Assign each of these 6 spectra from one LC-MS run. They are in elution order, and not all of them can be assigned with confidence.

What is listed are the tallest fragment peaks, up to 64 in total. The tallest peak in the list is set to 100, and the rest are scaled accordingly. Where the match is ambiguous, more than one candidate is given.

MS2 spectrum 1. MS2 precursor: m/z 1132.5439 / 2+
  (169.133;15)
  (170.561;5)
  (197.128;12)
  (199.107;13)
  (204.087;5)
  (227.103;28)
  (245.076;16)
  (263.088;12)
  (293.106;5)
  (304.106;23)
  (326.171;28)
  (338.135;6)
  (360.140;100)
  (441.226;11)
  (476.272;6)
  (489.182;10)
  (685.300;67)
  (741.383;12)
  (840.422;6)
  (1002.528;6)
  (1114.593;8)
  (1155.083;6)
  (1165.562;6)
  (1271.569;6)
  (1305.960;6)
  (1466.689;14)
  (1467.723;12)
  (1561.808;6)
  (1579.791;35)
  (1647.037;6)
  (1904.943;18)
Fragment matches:
360.140	y3
685.300	y6
1579.791	b14
227.103	EP internal
326.171	PVE internal
1904.943	b17
245.076	y2-18
169.133	PV-28 internal
1466.689	b13
199.107	EP-28 internal
263.088	y2
741.383	b7
197.128	PV internal
489.182	y4
Peptide: TGEKPVEPEQELEIPVEPED, probability 0.90
Mods: none
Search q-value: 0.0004
Cleavage: one end was not made by the enzyme
Order taken from the database: T1-E7, P8-E13, P15-V16, E19-D20

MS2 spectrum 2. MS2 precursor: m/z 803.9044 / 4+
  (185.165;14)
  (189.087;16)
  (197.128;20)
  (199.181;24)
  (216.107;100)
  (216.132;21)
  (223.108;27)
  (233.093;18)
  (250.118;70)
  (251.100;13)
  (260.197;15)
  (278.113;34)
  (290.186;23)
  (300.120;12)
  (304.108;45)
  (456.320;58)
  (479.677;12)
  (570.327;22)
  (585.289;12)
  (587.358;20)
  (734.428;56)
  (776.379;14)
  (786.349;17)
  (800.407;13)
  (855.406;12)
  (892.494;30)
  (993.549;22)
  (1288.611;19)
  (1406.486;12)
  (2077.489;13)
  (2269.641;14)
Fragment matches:
250.118	a2
456.320	y4
734.428	y6
278.113	b2
892.494	y8
223.108	YS-28 internal
570.327	y5-17
993.549	y9
197.128	PV internal
587.358	y5
233.093	YS-18 internal
189.087	ST internal
260.197	y2
251.100	YS internal
Peptide: NYSEGLTIHTHIVSTSNFSETSAFMPVLK selected as M+2, probability 0.90
Mods: none
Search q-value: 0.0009
Order taken from the database: N1-Y2, S3-E20, S22-A23, P26-V27, L28-K29

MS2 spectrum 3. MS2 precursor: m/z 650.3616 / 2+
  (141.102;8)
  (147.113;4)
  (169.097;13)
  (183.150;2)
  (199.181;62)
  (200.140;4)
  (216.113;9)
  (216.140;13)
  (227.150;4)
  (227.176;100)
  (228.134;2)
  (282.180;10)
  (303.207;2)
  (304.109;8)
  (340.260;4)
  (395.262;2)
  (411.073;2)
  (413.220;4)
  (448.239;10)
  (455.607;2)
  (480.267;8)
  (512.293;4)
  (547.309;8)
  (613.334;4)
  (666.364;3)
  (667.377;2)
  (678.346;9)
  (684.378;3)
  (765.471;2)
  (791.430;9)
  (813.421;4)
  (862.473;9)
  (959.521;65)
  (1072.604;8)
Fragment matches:
959.521	y9
216.140	y2-18
169.097	b2
282.180	LPA internal
862.473	y8
791.430	y7
678.346	y6
141.102	a2
480.267	y9^2+
1072.604	y10
147.113	y1
Peptide: APGLPAISQQTSK selected as M+2, probability 0.99
Mods: none
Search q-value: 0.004
Order taken from the database: A1-P2, S8-S12

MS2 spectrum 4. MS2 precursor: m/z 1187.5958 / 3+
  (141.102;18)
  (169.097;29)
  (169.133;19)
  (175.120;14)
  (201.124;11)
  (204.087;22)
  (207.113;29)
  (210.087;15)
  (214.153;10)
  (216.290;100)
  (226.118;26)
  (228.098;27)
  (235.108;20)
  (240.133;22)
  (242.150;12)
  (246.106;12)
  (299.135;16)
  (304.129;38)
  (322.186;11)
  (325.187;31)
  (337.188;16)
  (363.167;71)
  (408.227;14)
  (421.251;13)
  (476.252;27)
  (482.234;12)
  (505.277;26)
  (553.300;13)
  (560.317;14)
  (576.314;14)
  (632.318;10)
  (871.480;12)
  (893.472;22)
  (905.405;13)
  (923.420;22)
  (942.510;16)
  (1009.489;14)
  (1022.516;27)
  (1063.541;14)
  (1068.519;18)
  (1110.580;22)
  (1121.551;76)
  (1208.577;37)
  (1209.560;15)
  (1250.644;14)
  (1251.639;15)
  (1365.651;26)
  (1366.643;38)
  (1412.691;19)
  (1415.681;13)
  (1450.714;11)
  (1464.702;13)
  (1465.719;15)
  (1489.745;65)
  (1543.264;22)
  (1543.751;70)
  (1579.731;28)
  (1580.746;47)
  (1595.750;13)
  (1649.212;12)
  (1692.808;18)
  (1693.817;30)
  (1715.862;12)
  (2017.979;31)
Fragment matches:
363.167	b3
1543.751	b13
1580.746	y13 13C
1366.643	y11 13C
325.187	PQV internal
1693.817	y14 13C
207.113	a2
1579.731	y13
1022.516	y8
476.252	b4
1365.651	y11
893.472	y7
235.108	b2
1692.808	y14
1465.719	y24^2+
1251.639	y10 13C
175.120	y1
1250.644	y10
1464.702	y12
553.300	PQVID internal
1415.681	b12
421.251	y3
482.234	PQQQ internal
322.186	y2
Peptide: SFQLPGERFPQQQPQVIDVDEVEETEIVFR selected as M+1, probability 0.95
Mods: none
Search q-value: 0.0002
Order taken from the database: S1-F2, P5-G6, E7-Q12, P14-V16, E21-V22, E24-I27

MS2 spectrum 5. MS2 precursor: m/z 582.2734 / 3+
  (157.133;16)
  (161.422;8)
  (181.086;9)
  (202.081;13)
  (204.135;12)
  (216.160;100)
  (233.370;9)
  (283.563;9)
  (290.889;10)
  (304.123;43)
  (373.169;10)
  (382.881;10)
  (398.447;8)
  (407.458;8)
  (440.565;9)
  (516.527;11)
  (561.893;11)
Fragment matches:
204.135	y2
Peptide: ENEFSFEDNAIRSGK selected as M+2, probability 0.30 or none of these, probability 0.70

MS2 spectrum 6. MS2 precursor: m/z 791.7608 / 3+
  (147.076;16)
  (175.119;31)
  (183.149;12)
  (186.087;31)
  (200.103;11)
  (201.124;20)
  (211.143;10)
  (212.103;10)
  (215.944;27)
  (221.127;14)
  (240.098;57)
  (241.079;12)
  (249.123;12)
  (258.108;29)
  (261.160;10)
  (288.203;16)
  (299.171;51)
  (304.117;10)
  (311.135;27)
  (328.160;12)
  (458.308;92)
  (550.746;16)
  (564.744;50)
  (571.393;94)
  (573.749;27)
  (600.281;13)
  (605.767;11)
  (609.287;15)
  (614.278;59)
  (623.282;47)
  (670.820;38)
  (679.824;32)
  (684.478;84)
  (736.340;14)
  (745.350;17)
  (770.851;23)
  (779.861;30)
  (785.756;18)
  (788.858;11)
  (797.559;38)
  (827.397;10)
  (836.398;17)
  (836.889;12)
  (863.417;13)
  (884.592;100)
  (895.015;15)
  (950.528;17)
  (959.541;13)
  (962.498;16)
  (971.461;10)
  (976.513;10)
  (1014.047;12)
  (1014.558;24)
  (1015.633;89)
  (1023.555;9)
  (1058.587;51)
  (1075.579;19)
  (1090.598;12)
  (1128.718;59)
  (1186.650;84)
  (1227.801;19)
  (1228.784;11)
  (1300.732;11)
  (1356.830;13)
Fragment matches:
884.592	y8
571.393	y5
458.308	y4
1015.633	y9
684.478	y6
614.278	b10-18^2+
1128.718	y10
240.098	b2-18
1058.587	y18^2+
564.744	b9-18^2+
623.282	b10^2+
797.559	y7
670.820	b11-18^2+
679.824	b11^2+
175.119	y1
779.861	b13-18^2+
258.108	b2
573.749	b9^2+
311.135	b3-18
1014.558	y17-17^2+
201.124	SL internal
785.756	precursor-18^3+
745.350	b12^2+
950.528	y16-17^2+
836.398	b14-18^2+
288.203	y2
895.015	y15^2+
736.340	b12-18^2+
1356.830	y12
836.889	b14-17^2+
328.160	QAQ internal
241.079	b2-17
788.858	b13^2+
200.103	QA internal
Peptide: EQAQQTH[Carbamidomethyl]HEVLMSLILGLLR, probability 0.35 or EQAQQTHH[Carbamidomethyl]EVLMSLILGLLR, probability 0.35 or none of these, probability 0.30
Same sequence; the site is what is uncertain.

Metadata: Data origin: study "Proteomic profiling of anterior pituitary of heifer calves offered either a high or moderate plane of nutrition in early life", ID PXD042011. Species of origin: Bos taurus. Recorded for this sample: material: anterior pituitary; time: 21 weeks of age. The peptides come from proteins digested with trypsin. Instrument: Q Exactive HF (fragmentation by HCD).